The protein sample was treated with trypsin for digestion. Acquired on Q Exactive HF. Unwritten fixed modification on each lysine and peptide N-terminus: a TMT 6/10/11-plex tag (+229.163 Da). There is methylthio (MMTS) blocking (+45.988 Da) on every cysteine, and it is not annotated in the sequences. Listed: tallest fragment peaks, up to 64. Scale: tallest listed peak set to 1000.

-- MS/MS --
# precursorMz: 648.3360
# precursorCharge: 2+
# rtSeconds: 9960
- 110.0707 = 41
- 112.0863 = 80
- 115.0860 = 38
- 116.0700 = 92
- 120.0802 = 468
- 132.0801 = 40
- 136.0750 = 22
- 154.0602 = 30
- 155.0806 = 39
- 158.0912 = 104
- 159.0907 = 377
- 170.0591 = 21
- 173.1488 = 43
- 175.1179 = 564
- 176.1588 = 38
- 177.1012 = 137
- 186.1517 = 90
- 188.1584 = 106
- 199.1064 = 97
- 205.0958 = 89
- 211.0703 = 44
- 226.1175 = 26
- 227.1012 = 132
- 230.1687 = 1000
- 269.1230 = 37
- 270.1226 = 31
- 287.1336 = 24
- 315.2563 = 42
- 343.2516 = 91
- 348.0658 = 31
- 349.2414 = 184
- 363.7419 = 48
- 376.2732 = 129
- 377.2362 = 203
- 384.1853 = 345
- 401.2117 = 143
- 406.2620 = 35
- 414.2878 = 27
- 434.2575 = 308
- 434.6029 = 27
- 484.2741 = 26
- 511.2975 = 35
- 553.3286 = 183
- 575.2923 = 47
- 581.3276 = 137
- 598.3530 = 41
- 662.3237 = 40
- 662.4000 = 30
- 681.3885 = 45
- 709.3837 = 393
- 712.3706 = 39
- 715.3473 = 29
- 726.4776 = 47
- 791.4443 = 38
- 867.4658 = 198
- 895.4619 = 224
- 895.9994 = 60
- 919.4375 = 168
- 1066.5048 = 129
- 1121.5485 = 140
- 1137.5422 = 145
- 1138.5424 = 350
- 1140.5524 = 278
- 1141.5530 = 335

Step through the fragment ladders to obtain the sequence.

Precursor m/z 648.3360, charge 2+, neutral mass 1294.657 Da.

y ladder from the C-terminus, baseline water + proton = 19.018:
y1 175.1179: +156.1001 = R
y3 401.2117: +226.0938 = possibly E + P
y5 715.3473: +314.1356 = possibly Q + W
y7 919.4375: +204.0902 = possibly F + G
MH+ - last y ion: 376.23 = F with the terminal +229.16

b ions in order from the N-terminus, measured from a proton (1.007):
b1 377.2362: +376.2289 = F with the terminal +229.16
b2 434.2575: +57.0213 = G
b3 581.3276: +147.0701 = F
b4 709.3837: +128.0561 = Q
b5 895.4619: +186.0782 = W
b7 1121.5485: +226.0866 = possibly E + P
The whole peptide (MH+ - H2O) lies 156.11 above the last b ion, matching R

So far the sequence reads FGFQW[226.0866]R, with masses in place of the unread parts.

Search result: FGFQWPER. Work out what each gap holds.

Gap 226.0866 -> PE (226.095)
Whole peptide: calculated 1294.666 Da, measured 1294.657.

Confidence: high, 99%
Fragment annotation:
tag ion: 230.1687
y1: 175.1179
imm(F): 120.0802
b4: 709.3837
imm(W): 159.0907
y3-NH3: 384.1853
b2: 434.2575
b5: 895.4619
b1: 377.2362
a5: 867.4658
a1: 349.2414
a3: 553.3286
y7: 919.4375
y3: 401.2117
b7: 1121.5485
GF-CO internal: 177.1012
b3: 581.3276
PE internal: 227.1012
y1-NH3: 158.0912
PE-CO internal: 199.1064
GF internal: 205.0958
imm(R-NH3): 112.0863
a4: 681.3885
a2: 406.2620
y5: 715.3473
y2-NH3: 287.1336